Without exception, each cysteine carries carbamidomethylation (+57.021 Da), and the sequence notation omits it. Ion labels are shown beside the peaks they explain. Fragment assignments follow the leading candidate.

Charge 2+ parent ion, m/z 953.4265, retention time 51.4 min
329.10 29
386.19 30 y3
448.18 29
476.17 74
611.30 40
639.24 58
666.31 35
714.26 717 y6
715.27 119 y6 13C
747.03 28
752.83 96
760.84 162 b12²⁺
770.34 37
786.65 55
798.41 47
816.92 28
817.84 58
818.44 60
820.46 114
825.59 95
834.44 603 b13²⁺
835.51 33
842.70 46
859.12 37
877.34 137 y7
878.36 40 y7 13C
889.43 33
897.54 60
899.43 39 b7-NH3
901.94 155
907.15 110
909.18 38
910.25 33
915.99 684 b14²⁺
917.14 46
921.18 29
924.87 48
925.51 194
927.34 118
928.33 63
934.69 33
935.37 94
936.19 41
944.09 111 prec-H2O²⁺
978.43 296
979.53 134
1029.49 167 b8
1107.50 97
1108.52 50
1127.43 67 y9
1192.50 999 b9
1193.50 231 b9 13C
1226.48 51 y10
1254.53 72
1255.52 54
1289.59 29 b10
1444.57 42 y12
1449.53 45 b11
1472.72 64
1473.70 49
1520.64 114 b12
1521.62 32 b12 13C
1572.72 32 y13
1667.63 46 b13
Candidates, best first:
#1 WFQSMVHIYPCAFYG (prob. 99%)
Mods: only the fixed ones | Calculated mass: 1904.8378 Da | Error: +0.3 ppm | Backbone bonds with an ion: 11 of 14 | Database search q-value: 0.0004 | Precursor neutral mass: 1904.838 Da | Cleavage: one end was not made by the enzyme | Order not shown by the fragments: W1-F2, S4-M5, H7-I8

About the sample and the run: Recorded for this sample: run type: standard; material: synthetic tryptic peptide pool. Tandem mass spectra were obtained on Orbitrap Fusion ETD by means of CID fragmentation. Fragments were measured at unit resolution, so match them within 0.5 m/z. Origin: chemical peptide synthesis.